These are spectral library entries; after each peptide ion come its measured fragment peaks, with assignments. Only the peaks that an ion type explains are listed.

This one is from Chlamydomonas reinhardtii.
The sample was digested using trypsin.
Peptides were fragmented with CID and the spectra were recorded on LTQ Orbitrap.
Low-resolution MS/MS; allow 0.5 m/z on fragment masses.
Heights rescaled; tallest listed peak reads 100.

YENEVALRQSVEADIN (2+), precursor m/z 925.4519
(432.29, 3) <y4>
(561.30, 8) <y5>
(635.39, 4) <b5>
(660.38, 3) <y6>
(706.43, 3) <b6>
(710.10, 11) <b12++>
(745.67, 11) <b13++>
(803.14, 100) <b14++>
(819.48, 4) <b7>
(859.75, 44) <b15++>
(875.44, 4) <y8>
(975.58, 14) <b8>
(976.56, 7) <b8 isotope>
(1031.58, 12) <y9>
(1032.55, 6) <y9 isotope>
(1103.60, 11) <b9>
(1104.61, 6) <b9 isotope>
(1144.68, 5) <y10>
(1145.65, 4) <y10 isotope>
(1190.63, 11) <b10>
(1191.63, 7) <b10 isotope>
(1198.68, 3) <y11-NH3>
(1215.71, 10) <y11>
(1216.68, 7) <y11 isotope>
(1289.72, 35) <b11>
(1290.71, 26) <b11 isotope>
(1418.73, 14) <b12>
(1419.74, 12) <b12 isotope>
(1489.76, 12) <b13>
(1490.75, 10) <b13 isotope>
(1604.78, 8) <b14>
(1605.78, 6) <b14 isotope>
P(correct): 99%